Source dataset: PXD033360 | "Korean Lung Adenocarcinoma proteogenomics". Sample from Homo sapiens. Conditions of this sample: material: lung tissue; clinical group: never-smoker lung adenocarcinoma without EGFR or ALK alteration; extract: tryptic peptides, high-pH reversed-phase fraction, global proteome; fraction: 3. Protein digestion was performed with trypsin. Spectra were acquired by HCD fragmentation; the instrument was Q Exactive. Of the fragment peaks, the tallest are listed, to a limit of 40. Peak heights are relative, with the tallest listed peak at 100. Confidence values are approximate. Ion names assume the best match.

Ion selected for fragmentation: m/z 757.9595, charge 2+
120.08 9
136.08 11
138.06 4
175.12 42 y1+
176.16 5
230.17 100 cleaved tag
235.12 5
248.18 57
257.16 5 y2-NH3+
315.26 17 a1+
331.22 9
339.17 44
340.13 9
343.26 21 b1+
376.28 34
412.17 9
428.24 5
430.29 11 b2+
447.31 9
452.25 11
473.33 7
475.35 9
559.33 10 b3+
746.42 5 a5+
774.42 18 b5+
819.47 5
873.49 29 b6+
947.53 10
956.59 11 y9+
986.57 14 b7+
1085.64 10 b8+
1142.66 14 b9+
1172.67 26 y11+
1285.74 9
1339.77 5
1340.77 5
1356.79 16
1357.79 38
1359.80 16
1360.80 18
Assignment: [+229.1629]-LSENTVIVGVVR
Reliability: high
Chemical formula: C64[13C]4H120N17[15N]O20 | Calculated monoisotopic mass: 1513.9031 Da | Mass error: +0.9 ppm | Backbone bonds with an ion: 9 of 11 | Protein match: High affinity cAMP-specific and IBMX-insensitive 3',5'-cyclic phosphodiesterase 8A (PDE8A, O60658) | Location: 152-163 | Order taken from the database: N4-T5